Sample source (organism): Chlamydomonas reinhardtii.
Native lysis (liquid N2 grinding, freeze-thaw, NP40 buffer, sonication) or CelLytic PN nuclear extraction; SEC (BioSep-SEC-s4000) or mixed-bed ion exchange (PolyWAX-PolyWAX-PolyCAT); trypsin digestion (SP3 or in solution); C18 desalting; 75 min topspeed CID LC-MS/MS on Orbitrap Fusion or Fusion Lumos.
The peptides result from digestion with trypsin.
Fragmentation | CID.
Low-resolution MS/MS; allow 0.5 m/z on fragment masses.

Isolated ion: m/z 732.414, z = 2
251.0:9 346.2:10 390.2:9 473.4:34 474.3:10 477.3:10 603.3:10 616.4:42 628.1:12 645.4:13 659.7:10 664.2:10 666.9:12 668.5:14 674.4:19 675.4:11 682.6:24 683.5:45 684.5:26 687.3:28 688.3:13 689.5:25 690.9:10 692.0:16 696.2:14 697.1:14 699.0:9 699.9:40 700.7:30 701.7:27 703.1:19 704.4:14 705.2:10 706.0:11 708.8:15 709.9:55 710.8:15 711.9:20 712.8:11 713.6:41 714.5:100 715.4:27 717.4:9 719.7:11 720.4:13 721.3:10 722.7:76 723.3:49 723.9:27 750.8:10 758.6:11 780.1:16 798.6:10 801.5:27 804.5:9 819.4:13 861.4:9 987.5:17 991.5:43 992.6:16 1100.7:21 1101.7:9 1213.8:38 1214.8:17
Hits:
#1 HLIIVQDGDPTKK 99%
Calculated mass: 1462.8144 Da
Matched intensity: 26%
Bond coverage: 7 of 12
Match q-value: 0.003
Species: Chlamydomonas reinhardtii
Measured neutral mass: 1462.813 Da
Cleavage: one end was not made by the enzyme
Order taken from the database: V5-Q6, G8-D9, P10-K13
Ion assignments:
251.0 9 ?
346.2 10 b3-H2O
390.2 9 ?
473.4 34 y4
474.3 10 y4 iso1
477.3 10 b4
603.3 10 ?
616.4 42 ?
628.1 12 ?
645.4 13 y6
659.7 10 ?
664.2 10 y12++
666.9 12 ?
668.5 14 ?
674.4 19 ?
675.4 11 ?
682.6 24 ?
683.5 45 ?
684.5 26 ?
687.3 28 ?
688.3 13 ?
689.5 25 ?
690.9 10 ?
692.0 16 ?
696.2 14 ?
697.1 14 ?
699.0 9 ?
699.9 40 ?
700.7 30 ?
701.7 27 ?
703.1 19 ?
704.4 14 b6
705.2 10 ?
706.0 11 ?
708.8 15 ?
709.9 55 ?
710.8 15 ?
711.9 20 ?
712.8 11 ?
713.6 41 ?
714.5 100 ?
715.4 27 ?
717.4 9 ?
719.7 11 ?
720.4 13 ?
721.3 10 ?
722.7 76 ?
723.3 49 prec-H2O++
723.9 27 ?
750.8 10 ?
758.6 11 ?
780.1 16 ?
798.6 10 ?
801.5 27 b7-H2O
804.5 9 ?
819.4 13 b7
861.4 9 ?
987.5 17 y9
991.5 43 b9
992.6 16 b9 iso1
1100.7 21 y10
1101.7 9 y10 iso1
1213.8 38 y11
1214.8 17 y11 iso1